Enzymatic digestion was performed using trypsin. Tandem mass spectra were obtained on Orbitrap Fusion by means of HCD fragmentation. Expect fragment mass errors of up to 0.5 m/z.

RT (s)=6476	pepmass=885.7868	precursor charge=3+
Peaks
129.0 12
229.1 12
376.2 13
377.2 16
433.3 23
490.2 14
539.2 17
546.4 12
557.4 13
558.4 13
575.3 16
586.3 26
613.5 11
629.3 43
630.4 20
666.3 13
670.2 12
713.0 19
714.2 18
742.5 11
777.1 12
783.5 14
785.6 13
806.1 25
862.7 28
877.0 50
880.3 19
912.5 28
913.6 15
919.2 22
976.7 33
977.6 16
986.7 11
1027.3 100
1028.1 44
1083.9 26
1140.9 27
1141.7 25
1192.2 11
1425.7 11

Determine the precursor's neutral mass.
Neutral mass = 3 × (m/z − 1.00728) = 2654.339 Da.

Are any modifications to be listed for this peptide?
Yes, list oxidation on M3.

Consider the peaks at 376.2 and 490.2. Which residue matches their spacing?
The interval measures 114.0 and matches asparagine (N), residue mass 114.0.

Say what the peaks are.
{"229.1": "b2", "376.2": "b3", "433.3": "y4", "490.2": "b4", "575.3": "a5 or y15³⁺", "586.3": "b5-NH3", "629.3": "y6", "630.4": "y6 M+1", "713.0": "y12²⁺", "806.1": "y14²⁺ or b14-H2O²⁺", "862.7": "y15²⁺", "912.5": "y8", "913.6": "y8 M+1", "919.2": "y16²⁺", "976.7": "y17²⁺", "1027.3": "y18²⁺", "1083.9": "y19²⁺", "1140.9": "y20²⁺"}

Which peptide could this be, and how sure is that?
IDM[Oxidation]NLTDLLGELQRDPWPVTQGK - 99%

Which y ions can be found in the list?
y4, y6, y8, y12, y15, y16, y17, y18, y19 and y20.

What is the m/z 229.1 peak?
It is b2 at m/z 229.1: the first 2 residues (ID), charge 1+.

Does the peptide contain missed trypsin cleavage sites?
Total missed: 1 (after R14).